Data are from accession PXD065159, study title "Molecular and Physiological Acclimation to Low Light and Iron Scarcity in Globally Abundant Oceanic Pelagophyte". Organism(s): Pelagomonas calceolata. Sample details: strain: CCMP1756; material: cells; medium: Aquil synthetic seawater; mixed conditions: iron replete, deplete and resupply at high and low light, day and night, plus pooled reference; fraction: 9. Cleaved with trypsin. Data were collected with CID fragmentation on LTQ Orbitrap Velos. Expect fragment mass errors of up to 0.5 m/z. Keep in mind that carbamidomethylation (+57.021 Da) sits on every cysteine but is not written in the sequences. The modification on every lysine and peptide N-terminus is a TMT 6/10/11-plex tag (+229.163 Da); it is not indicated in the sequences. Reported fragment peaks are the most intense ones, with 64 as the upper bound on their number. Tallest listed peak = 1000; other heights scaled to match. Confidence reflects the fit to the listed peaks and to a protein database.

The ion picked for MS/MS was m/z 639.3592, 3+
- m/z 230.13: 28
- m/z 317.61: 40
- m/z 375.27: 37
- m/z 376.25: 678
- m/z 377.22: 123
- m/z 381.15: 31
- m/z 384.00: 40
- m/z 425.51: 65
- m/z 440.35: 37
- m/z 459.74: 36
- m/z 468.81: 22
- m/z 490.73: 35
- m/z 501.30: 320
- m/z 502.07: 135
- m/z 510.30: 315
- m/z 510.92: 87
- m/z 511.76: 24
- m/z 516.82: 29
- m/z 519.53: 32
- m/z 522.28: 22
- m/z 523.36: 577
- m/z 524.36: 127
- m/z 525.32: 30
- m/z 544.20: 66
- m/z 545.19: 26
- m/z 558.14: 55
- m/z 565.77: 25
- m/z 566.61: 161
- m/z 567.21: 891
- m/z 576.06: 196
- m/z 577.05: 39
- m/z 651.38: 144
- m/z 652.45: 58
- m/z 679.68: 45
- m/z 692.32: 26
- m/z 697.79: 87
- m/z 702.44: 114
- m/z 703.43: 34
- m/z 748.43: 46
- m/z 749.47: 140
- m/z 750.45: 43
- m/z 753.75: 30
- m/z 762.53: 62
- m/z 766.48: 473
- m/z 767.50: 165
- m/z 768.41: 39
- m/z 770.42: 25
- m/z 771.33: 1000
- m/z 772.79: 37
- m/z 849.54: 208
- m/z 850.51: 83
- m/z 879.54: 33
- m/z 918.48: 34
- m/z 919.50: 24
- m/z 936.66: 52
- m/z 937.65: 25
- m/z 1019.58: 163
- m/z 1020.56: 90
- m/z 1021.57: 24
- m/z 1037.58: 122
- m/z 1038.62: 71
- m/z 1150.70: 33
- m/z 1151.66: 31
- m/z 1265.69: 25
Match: LIDMFSTIDQFK
How sure: 99%
Modified residues: only the fixed ones
Calculated mass: 1915.0531 Da
Precursor mass error: +1.4 ppm
Matched intensity: 80%
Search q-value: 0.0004
Protein's organism: Pelagomonas calceolata
Observed mass: 1915.056 Da
Order not fixed by the main ion series: L1-M4
Fragment annotation:
m/z 376.25: y1
m/z 523.36: y2
m/z 651.38: y3
m/z 766.48: y4
m/z 879.54: y5
m/z 440.35: y5 2+
m/z 490.73: y6 2+
m/z 702.44: b4
m/z 849.54: b5
m/z 936.66: b6
m/z 468.81: b6 2+
m/z 1037.58: b7
m/z 1150.70: b8
m/z 576.06: b8 2+
m/z 1265.69: b9
m/z 697.79: b10 2+
m/z 771.33: b11 2+
m/z 748.43: y4-H2O
m/z 749.47: y4-NH3
m/z 918.48: b6-H2O
m/z 459.74: b6-H2O 2+
m/z 1019.58: b7-H2O
m/z 510.30: b7-H2O 2+
m/z 567.21: b8-H2O 2+
m/z 377.22: y1 13C
m/z 524.36: y2 13C
m/z 652.45: y3 13C
m/z 703.43: b4 13C
m/z 750.45: y4-NH3 13C
m/z 767.50: y4 13C
m/z 850.51: b5 13C
m/z 919.50: b6-H2O 13C
m/z 937.65: b6 13C
m/z 1020.56: b7-H2O 13C
m/z 1038.62: b7 13C